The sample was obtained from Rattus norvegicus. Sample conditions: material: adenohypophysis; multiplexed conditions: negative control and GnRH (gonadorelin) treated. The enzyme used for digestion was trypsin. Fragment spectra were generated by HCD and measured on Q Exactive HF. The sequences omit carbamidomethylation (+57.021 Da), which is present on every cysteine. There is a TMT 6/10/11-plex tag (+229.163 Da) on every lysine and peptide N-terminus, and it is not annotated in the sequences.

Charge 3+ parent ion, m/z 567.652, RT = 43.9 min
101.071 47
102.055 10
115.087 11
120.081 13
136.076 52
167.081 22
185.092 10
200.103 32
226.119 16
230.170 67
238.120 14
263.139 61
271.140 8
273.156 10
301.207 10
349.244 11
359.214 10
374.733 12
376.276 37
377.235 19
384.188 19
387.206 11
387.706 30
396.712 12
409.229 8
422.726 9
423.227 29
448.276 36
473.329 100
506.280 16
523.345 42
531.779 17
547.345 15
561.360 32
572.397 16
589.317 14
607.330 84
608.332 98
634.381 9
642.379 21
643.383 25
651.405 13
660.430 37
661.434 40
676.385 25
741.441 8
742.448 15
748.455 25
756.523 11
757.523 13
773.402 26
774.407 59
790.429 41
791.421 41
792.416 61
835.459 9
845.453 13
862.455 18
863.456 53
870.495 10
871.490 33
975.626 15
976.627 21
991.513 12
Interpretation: AFVENYPQFK [high]
Share of listed intensity explained: 28% | Cleavages seen: 9 of 9 | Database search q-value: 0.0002 | From protein: Vacuolar protein sorting-associated protein 45 (Vps45, O08700) | Location: 313-322 | Observed mass: 1699.934 Da | Order not shown by the fragments: none
Peak assignments:
376.276	y1
523.345	y2
651.405	y3
748.455	y4
374.733	y4 2+
301.207	b1
448.276	b2
547.345	b3
676.385	b4
790.429	b5
634.381	y3-NH3
773.402	b5-NH3
101.071	imm(Q)
102.055	imm(E)
120.081	imm(F)
136.076	imm(Y)
230.170	cleaved tag